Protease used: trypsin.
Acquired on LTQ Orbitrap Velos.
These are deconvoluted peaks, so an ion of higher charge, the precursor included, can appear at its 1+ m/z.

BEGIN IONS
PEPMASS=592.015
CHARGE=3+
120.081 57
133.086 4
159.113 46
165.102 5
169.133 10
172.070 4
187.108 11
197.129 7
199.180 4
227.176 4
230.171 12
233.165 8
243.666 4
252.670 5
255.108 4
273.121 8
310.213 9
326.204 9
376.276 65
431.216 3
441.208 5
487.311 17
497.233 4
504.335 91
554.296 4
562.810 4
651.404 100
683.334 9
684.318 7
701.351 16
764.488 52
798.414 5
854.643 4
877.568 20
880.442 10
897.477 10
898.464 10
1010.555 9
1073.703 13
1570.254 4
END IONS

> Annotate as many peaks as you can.
y3 at 651.404, y2 at 504.335, y1 at 376.276, imm(F) at 120.081, y4 at 764.488, a2 at 159.113, y5 at 877.568, y2-NH3 at 487.311, b7 at 701.351, y7 at 1073.703, tag ion at 230.171, b2 at 187.108, b9 at 897.477, b9-NH3 at 880.442, internal PV-CO at 169.133, b10 at 1010.555, y3^2+ at 326.204, b7-H2O at 683.334, internal PVI at 310.213, internal GNT at 273.121, b7-NH3 at 684.318, internal PV at 197.129, y2^2+ at 252.670, b8 at 798.414, b5-H2O at 441.208, b6-H2O at 554.296, internal IL at 227.176, internal GNT-H2O at 255.108, internal IL-CO at 199.180, internal GN at 172.070

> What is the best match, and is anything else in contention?
SVGNTIEPVILFQK(+229.16)
Probability correct: 99%

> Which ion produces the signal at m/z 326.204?
The ion observed at m/z 326.204 is y3^2+. It represents the last 3 residues (FQK), charge 2+.